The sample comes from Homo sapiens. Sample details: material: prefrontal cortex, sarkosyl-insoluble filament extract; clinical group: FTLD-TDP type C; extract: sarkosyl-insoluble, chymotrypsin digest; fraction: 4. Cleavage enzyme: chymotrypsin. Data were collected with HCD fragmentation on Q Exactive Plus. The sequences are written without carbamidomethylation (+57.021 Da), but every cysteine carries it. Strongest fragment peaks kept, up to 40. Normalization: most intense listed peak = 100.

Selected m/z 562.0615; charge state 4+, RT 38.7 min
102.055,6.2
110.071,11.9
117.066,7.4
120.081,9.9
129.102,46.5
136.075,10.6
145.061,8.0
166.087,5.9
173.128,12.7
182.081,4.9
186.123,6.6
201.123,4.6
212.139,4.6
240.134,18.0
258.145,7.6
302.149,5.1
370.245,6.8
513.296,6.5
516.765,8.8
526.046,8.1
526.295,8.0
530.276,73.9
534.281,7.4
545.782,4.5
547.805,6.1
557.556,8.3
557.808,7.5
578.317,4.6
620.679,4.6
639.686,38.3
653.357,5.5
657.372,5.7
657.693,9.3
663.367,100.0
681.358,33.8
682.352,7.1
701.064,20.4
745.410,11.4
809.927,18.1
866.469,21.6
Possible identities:
#1 GSIAGKLEKGTITQNERRSVT | good
Elemental formula: C93H165N31O33
Calculated mass: 2244.2186 Da
Mass error: -0.8 ppm
Bonds covered: 10 of 20
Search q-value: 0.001
Source protein: Inositol 1,4,5-trisphosphate-gated calcium channel ITPR1 (ITPR1, Q14643)
Taxon: Homo sapiens
Neutral mass: 2244.217 Da
Peptide ends: one end was not made by the enzyme
Order not shown by the fragments: G10-I12, T13-T21
Labelled peaks: y9^2+ = 545.782 | y12^2+ = 681.358 | y13^2+ = 745.410 | y14^2+ = 809.927 | y15^2+ = 866.469 | y16^3+ = 620.679 | y17^3+ = 639.686 | y18^3+ = 663.367 | y19^3+ = 701.064 | y19^4+ = 526.046 | y20^4+ = 547.805 | b2 = 145.061 | b3 = 258.145 | y1-H2O = 102.055 | y2-H2O = 201.123 | b3-H2O = 240.134 | a2 = 117.066 | precursor-H2O^4+ = 557.556 | precursor-NH3^4+ = 557.808 | GK internal = 186.123 | IAGK internal = 370.245 | y19^4+ isotope = 526.295